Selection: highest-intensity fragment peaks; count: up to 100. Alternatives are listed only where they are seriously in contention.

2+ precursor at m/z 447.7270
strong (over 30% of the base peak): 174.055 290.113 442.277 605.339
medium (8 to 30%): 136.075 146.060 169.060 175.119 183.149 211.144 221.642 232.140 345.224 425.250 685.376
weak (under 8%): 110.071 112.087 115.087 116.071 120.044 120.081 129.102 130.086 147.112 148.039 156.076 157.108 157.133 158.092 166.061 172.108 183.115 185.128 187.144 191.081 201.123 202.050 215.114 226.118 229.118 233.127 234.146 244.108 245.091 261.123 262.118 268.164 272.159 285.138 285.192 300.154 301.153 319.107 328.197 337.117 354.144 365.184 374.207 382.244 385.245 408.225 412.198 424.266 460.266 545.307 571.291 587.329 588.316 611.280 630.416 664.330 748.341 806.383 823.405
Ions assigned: 175.119 = y1+ +R; 232.140 = y2+ +G; 345.224 = y3+ +L; 442.277 = y4+ +P; 221.642 = y4++; 605.339 = y5+ +Y; 823.405 = y6+ +W[Dioxidation]; 290.113 = b2+ +AW[Dioxidation]; 157.108 = y1-H2O+; 158.092 = y1-NH3+; 215.114 = y2-NH3+; 328.197 = y3-NH3+; 424.266 = y4-H2O+; 425.250 = y4-NH3+; 588.316 = y5-NH3+; 806.383 = y6-NH3+; 262.118 = a2+; 183.149 = internal-PL-CO; 211.144 = internal-PL; 233.127 = internal-YP-CO; 261.123 = internal-YP; 268.164 = internal-PLG; 374.207 = internal-YPL; 112.087 = immonium R-NH3; 136.075 = immonium Y
Candidate sequences:
1. AW[Dioxidation]YPLGR	good
Theoretical neutral mass: 893.4396 Da
Share of listed intensity explained: 56%
Bond coverage: 6 of 6
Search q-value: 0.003
Stretches of unproven order: none

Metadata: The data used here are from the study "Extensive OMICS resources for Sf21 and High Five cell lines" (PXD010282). Organisms in this study: Spodoptera frugiperda and Trichoplusia ni. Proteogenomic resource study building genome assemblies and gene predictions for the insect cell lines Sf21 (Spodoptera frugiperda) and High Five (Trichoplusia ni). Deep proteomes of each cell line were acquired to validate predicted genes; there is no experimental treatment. The peptides come from proteins digested with trypsin. These are deconvoluted peaks, so an ion of higher charge, the precursor included, can appear at its 1+ m/z.